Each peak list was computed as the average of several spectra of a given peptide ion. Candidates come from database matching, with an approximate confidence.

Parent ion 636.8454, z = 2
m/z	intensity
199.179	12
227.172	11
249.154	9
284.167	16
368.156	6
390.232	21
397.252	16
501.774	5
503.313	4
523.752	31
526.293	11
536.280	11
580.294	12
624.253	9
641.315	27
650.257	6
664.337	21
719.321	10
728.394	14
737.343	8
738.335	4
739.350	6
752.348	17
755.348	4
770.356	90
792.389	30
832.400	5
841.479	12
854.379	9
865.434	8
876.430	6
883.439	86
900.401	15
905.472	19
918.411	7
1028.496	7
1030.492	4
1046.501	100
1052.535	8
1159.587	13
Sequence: LLYLEDELHK (prob. 99%)
Mods: none | Molecular formula: C59H93N13O18 | Calculated monoisotopic mass: 1271.6762 Da | Intensity explained: 69% | Bond coverage: 8 of 9
Matched peaks: a2 at 199.179 | b2 at 227.172 | y2 at 284.167 | b3 at 390.232 | y3 at 397.252 | b4 at 503.313 | y8++ at 523.752 | y4 at 526.293 | y9++ at 580.294 | y5 at 641.315 | y6-H2O at 752.348 | y6 at 770.356 | y7-H2O at 865.434 | b7 at 876.430 | y7 at 883.439 | y8-H2O at 1028.496 | y8 at 1046.501 | y9 at 1159.587

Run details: The sample is from Zea mays. Frag. method: CID.